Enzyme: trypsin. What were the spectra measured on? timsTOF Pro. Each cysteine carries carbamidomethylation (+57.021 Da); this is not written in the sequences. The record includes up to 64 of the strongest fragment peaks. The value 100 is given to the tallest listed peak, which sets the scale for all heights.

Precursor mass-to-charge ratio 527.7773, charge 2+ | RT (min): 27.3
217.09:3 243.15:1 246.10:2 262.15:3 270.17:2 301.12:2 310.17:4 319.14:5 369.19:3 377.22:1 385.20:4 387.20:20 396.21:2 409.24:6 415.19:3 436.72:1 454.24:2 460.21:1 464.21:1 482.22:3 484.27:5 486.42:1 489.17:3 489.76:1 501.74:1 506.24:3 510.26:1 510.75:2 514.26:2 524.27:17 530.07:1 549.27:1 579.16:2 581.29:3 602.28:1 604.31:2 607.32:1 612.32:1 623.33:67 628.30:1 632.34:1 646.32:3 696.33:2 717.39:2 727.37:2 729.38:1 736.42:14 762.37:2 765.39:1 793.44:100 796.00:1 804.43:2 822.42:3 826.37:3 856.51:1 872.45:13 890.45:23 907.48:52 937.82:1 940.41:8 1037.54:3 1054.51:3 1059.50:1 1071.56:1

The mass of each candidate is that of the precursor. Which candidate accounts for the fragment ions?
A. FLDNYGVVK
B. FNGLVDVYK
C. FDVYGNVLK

It's B: FNGLVDVYK.

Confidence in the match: 0.99
Peak assignments:
- y2, 310.17
- GLVD internal, 385.20
- y3, 409.24
- b4-NH3, 415.19
- y8++, 454.24
- b5-NH3, 514.26
- y4, 524.27
- y5, 623.33
- b6-H2O, 628.30
- b7-H2O, 727.37
- y6, 736.42
- y7, 793.44
- y8-NH3, 890.45
- y8, 907.48